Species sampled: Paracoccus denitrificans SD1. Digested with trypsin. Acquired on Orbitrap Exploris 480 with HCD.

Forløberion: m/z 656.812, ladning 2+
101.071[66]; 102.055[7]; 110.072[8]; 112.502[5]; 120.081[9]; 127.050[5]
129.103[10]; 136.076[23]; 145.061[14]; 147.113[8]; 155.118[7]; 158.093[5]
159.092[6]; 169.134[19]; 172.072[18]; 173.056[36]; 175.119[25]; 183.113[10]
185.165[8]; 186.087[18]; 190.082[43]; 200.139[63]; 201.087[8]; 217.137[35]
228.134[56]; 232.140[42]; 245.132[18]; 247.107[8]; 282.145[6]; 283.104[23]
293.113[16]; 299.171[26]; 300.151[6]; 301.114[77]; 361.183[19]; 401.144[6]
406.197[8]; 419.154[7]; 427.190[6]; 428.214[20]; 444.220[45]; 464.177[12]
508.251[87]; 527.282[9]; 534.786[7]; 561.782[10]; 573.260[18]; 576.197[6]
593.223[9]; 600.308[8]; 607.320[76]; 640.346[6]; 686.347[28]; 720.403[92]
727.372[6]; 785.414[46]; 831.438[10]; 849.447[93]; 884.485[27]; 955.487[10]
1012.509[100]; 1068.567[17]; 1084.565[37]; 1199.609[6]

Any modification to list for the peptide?
No, nothing to report.

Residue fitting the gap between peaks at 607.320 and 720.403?
Observed difference: 113.083. Matching residue: leucine or isoleucine (L/I). Residue mass: 113.084.

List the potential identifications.
DGQYELVFEGR
P(correct): 99%

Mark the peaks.
- 101.071: imm Q
- 102.055: imm E
- 120.081: imm F
- 136.076: imm Y
- 145.061: a2
- 158.093: y1-NH3
- 173.056: b2
- 175.119: y1
- 186.087: internal GQ
- 232.140: y2
- 283.104: b3-H2O
- 293.113: internal YE
- 301.114: b3
- 361.183: y3
- 406.197: internal YEL
- 464.177: b4
- 508.251: y4
- 561.782: y9-H2O++
- 576.197: b5-NH3
- 593.223: b5
- 607.320: y5
- 720.403: y6
- 831.438: y7-H2O
- 849.447: y7
- 1012.509: y8
Looks chimeric with: NLAEVVLEPGDR/2 at m/z 656.35, with b2 228.134, b3 299.171, b4 428.214, y4 444.220, b5 527.282, y5 573.260, y6 686.347, y7 785.414, y8 884.485, y10 1084.565